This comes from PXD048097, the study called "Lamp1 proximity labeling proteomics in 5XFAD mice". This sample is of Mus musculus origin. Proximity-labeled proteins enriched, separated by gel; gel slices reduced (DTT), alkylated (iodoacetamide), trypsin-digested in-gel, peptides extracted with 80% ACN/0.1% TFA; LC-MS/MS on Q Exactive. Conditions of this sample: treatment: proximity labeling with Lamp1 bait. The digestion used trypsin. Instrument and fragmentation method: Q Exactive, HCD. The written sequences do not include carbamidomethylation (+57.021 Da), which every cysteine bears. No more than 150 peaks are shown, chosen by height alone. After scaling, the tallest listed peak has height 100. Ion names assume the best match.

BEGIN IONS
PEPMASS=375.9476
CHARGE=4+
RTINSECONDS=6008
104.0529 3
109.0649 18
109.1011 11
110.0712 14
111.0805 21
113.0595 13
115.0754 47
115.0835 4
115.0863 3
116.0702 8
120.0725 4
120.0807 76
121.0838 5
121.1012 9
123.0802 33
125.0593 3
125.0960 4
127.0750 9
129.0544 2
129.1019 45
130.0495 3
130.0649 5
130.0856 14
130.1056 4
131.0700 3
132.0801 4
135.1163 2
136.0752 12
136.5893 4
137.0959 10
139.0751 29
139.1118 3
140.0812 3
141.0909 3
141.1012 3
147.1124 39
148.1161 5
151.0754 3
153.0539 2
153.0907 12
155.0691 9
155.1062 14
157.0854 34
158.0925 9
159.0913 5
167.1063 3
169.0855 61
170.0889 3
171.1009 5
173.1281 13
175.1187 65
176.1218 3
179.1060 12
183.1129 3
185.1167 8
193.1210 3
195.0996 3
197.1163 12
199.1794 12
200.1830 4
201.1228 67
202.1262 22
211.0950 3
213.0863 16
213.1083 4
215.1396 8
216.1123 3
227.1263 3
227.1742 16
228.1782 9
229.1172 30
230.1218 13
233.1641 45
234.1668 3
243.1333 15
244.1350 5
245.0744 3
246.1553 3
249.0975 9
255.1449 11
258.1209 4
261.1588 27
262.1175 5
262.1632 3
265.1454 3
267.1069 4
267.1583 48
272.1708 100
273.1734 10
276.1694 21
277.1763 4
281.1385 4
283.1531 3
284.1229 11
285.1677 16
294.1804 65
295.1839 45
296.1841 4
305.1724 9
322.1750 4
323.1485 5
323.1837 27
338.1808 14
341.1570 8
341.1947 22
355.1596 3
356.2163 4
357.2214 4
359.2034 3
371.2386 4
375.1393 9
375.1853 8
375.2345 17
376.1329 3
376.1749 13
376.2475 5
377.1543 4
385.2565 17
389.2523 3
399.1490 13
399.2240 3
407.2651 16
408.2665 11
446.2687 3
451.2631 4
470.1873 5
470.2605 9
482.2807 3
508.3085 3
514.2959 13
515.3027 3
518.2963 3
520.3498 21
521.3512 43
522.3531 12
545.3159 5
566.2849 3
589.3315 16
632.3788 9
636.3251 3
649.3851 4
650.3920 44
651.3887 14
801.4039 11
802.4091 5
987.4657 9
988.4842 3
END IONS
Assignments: 175.12 -> y1 | 272.17 -> y2 | 136.59 -> y2(2+) | 385.26 -> y3 | 514.30 -> y4 | 276.17 -> b2 | 389.25 -> b3 | 518.30 -> b4 | 589.33 -> b5 | 801.40 -> b7 | 987.47 -> b9 | 158.09 -> y1-NH3 | 255.14 -> y2-NH3 | 371.24 -> b3-H2O | 284.12 -> int(APD) | 355.16 -> int(APDA) | 399.15 -> int(PDAD) | 120.08 -> immonium F | 121.08 -> immonium F M+1 | 176.12 -> y1 M+1 | 273.17 -> y2 M+1 | 515.30 -> y4 M+1 | 802.41 -> b7 M+1
ID: FKLEAPDADELPR
Match probability: 99%
Could also be: none
Mods: none; Error: -0.5 ppm; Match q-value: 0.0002; Protein's organism: Mus musculus; Neutral mass: 1499.761 Da; Order not shown by the fragments: F1-K2, P6-D7, A8-D9